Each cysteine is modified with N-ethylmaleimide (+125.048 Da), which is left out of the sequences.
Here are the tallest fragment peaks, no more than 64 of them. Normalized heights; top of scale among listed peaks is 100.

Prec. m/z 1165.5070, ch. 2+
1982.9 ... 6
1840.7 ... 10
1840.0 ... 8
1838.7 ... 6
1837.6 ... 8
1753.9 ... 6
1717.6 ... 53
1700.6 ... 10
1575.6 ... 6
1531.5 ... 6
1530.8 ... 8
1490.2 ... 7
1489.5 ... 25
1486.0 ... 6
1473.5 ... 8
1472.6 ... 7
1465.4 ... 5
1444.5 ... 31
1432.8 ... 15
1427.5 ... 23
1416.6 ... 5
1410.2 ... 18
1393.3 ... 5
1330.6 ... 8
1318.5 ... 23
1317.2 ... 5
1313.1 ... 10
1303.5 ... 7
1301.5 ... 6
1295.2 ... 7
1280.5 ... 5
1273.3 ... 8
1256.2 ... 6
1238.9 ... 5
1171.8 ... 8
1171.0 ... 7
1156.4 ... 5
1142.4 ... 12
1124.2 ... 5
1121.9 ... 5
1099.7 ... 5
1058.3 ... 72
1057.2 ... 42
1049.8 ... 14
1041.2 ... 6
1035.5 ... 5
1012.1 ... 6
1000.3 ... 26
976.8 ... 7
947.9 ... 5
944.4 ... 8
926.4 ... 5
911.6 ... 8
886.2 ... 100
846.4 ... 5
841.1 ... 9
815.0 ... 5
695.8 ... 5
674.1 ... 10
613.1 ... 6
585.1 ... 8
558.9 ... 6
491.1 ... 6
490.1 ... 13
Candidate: DVCGLCGNFNGNPDDDLALK
Reliability: 0.99
Competing matches: none found
Modified residues: only the fixed ones
Molecular formula: C98H148N26O36S2
Mass error: +0.1 ppm
Source protein: Mucin-2 (Fcgbp, E9Q9C6)
Location: 582-601
Residues the ladder does not order: D1-V2, G4-L5, F9-N10, P13-D14, D15-K20
Fragment annotation:
y6	674.1
y8	886.2
y9	1000.3
y10	1057.2
y12	1318.5
y13	1432.8
y14	1489.5
y15	1717.6
y17²⁺	944.4
y18²⁺	1058.3
b5	613.1
b6	841.1
b8	1012.1
b10	1273.3
b12	1444.5
y12-NH3	1301.5
y14-NH3	1472.6
y15-NH3	1700.6
b9-NH3	1142.4
b10-NH3	1256.2
b12-NH3	1427.5
a5	585.1
y18-H2O²⁺ or y18-NH3²⁺	1049.8
prec-H2O²⁺	1156.4

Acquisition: Proteolytic enzyme: trypsin. Mass spectrometer Orbitrap Fusion Lumos, fragmentation CID. Expect fragment mass errors of up to 0.5 m/z.